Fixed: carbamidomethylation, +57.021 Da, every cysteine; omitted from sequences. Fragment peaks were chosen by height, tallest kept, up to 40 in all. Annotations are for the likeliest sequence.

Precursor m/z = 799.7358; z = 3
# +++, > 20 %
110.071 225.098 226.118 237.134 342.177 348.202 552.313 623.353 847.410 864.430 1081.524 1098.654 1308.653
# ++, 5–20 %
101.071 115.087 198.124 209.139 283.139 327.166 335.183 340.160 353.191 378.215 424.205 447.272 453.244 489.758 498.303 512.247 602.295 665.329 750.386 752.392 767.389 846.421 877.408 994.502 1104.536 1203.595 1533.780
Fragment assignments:
342.18 y3 +HVS
552.31 y5 +PI
623.35 y6 +A
752.39 y7 +E
994.50 y9 +NQ
1081.52 y10 +S
1308.65 y13 +GGI
1533.78 y15 +PQ
767.39 y15++
225.10 b2 +HS
353.19 b3 +K
750.39 b7
864.43 b8 +N
1203.60 b12
602.30 b12++
335.18 b3-H2O
846.42 b8-H2O
847.41 b8-NH3
424.21 b8-NH3++
198.12 int PQ-CO
209.14 int HV-CO
226.12 int PQ
237.13 int HV
283.14 int ANP
327.17 int PTQ
340.16 int NPQ
348.20 int PIH
447.27 int PIHV
453.24 int PQGGI
512.25 int PTQAN
101.07 immonium Q
110.07 immonium H
Call: HSKPTQANPQGGISNQEAPIHVS
Confidence in the match: firm
Lower-ranked matches: none
Modified residues: none; Formula: C101H161N33O35; Calculated mass: 2396.1833 Da; Precursor error: +1.0 ppm; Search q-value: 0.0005; Taxon: Bacillus subtilis; Measured neutral mass: 2396.186 Da; Order not fixed by the main ion series: H1-S2, P4-A7, P9-Q10, N15-Q16, P19-I20, H21-S23

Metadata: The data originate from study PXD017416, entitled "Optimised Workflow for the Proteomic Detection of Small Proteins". Sample from Bacillus subtilis subsp. subtilis str. 168. Peptides were generated by digestion with trypsin. Fragmentation method: HCD.